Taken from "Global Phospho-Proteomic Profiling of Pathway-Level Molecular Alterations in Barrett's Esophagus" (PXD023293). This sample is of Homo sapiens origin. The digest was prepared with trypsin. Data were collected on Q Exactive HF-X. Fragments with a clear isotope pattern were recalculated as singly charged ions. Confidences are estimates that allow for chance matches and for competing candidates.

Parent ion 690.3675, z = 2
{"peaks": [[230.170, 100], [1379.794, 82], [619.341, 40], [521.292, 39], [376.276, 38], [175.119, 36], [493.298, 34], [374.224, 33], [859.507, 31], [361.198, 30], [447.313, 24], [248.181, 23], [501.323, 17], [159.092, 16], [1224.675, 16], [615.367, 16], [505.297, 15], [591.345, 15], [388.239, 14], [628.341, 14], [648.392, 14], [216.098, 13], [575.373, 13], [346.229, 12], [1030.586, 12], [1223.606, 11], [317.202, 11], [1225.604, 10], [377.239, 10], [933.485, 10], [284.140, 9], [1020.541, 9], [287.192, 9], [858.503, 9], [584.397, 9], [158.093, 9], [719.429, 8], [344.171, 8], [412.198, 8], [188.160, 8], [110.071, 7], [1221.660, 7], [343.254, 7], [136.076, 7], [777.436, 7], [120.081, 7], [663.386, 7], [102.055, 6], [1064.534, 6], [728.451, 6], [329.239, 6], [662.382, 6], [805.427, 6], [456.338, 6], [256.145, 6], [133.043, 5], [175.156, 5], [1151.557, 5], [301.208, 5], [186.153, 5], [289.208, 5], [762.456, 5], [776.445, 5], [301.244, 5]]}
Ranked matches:
1. [TMT6plex]-SALFAGNEWR: high, 99%
Modified residues: a TMT 6/10/11-plex tag on the N-terminus | Elemental formula: C60[13C]4H95N16[15N]O17 | Monoisotopic mass: 1378.7196 Da | Precursor mass error: +0.6 ppm | Explained intensity: 29% | Protein match: Tripartite motif-containing protein 29 (TRIM29, Q14134) | Location: 67-76 | Precursor neutral mass: 1378.720 Da | Stretches of unproven order: N7-E8
Ion assignments: 175.119: y(1); 361.198: y(2); 317.202: b(1); 388.239: b(2); 501.323: b(3); 648.392: b(4); 719.429: b(5); 776.445: b(6); 158.093: y(1)-NH3; 344.171: y(2)-NH3; 289.208: a(1); 102.055: imm. E; 120.081: imm. F; 159.092: imm. W; 230.170: whole tag